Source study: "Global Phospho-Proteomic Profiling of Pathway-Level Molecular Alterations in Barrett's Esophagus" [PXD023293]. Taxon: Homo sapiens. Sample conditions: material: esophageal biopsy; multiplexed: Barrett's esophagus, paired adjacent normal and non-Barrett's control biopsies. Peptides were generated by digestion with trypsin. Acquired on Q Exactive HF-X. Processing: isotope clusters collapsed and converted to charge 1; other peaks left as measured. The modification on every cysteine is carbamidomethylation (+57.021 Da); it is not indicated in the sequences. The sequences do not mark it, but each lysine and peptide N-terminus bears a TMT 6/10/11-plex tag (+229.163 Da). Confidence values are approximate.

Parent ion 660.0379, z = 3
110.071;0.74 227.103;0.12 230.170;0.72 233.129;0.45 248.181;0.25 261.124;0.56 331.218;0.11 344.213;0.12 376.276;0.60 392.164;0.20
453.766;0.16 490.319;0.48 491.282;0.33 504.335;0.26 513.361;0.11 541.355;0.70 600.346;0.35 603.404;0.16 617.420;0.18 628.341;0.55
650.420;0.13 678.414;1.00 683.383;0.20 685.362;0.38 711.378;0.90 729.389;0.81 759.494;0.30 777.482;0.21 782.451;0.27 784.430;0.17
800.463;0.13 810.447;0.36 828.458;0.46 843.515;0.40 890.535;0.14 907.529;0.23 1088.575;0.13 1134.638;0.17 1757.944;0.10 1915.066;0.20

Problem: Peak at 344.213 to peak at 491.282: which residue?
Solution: Observed 147.069, residue mass 147.068, matched to phenylalanine (F).

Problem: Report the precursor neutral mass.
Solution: Subtract 1.00728 from the m/z and multiply the result by 3: 1977.092 Da.

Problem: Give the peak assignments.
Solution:
376.276,y(1) +K
490.319,y(2) +N
603.404,y(3) +I
759.494,y(5) +VG
890.535,y(6) +M
344.213,b(1) +N
491.282,b(2) +F
628.341,b(3) +H
729.389,b(4) +T
828.458,b(5) +V
1088.575,b(7) +PY
711.378,b(4)-H2O
810.447,b(5)-H2O
600.346,a(3)
800.463,a(5)
233.129,internal PY-CO
261.124,internal PY
392.164,internal PYM
110.071,H immonium
230.170,intact tag

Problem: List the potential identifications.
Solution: NFHTVPYMVGINK 99%

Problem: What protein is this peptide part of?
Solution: Liver carboxylesterase 1 (CES1, P23141), residues 340 to 352.